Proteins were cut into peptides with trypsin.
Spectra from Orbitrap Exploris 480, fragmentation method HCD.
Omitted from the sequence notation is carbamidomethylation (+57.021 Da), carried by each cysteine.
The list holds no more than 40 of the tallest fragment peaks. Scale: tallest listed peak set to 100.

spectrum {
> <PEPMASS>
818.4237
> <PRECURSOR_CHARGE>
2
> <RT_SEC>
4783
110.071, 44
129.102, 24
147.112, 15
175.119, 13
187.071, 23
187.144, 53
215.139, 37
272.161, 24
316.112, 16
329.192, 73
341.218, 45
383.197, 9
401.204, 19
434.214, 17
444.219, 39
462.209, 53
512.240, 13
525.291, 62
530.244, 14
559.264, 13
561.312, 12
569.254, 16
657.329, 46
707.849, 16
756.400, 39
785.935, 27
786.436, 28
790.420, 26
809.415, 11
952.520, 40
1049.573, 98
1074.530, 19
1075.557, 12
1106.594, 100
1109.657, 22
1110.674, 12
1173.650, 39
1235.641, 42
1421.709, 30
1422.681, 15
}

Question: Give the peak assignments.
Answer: y(1) at 175.119 | y(3) at 329.192 | y(4) at 444.219 | y(6) at 657.329 | y(7) at 756.400 | y(9) at 952.520 | y(10) at 1049.573 | y(10) 2+ at 525.291 | y(11) at 1106.594 | y(12) at 1235.641 | y(14) at 1421.709 | b(2) at 215.139 | b(3) at 272.161 | b(4) at 401.204 | b(5) at 530.244 | b(4)-H2O at 383.197 | b(6)-H2O at 569.254 | a(2) at 187.144 | parent-H2O 2+ at 809.415 | internal GE at 187.071 | internal GEE at 316.112

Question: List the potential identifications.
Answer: TLGEEGPPVVNVN(deam)GPR 99%

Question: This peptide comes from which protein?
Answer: dihydrouracil dehydrogenase (NAD(+)) (pydA, Q1MCY3, Rhizobium johnstonii), residues 46 to 61; number of other genes with the same peptide: 9.

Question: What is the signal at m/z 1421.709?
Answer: The signal at m/z 1421.709 corresponds to y(14), namely the last 14 residues (GEEGPPVVNVNGPR), charge 1+.